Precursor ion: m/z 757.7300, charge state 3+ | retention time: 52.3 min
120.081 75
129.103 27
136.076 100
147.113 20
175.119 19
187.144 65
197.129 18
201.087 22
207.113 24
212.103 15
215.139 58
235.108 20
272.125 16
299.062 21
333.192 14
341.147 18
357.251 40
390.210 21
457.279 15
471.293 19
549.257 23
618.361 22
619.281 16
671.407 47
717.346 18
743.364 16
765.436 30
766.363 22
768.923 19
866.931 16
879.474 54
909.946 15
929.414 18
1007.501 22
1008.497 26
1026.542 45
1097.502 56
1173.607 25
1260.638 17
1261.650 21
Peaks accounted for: 147.113 is y_1 +K, 357.251 is y_3 +PL, 471.293 is y_4 +N, 618.361 is y_5 +F, 765.436 is y_6 +F, 879.474 is y_7 +N, 1026.542 is y_8 +F, 1173.607 is y_9 +F, 1260.638 is y_10 +S, 215.139 is b_2 +TI, 671.407 is b_6, 129.103 is y_1-H2O, 743.364 is y_12-H2O²⁺, 197.129 is b_2-H2O, 187.144 is a_2, 207.113 is internal SF-CO, 212.103 is internal PN, 235.108 is internal SF, 341.147 is internal PNE, 457.279 is internal TKQV, 120.081 is F immonium, 1261.650 is y_10+i
Interpretation: TITKQVPNESFFNFFNPLK [near certain, 99%]
Chemical formula: C108H159N25O29 | Bond coverage: 11 of 18 | Protein match: Nucleosome assembly protein 1-like 4 (NAP1L4, Q99733) | Organism: Homo sapiens | Precursor neutral mass: 2270.168 Da

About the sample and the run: Sample source (organism): Homo sapiens. The protease used was trypsin. Fragmentation | HCD.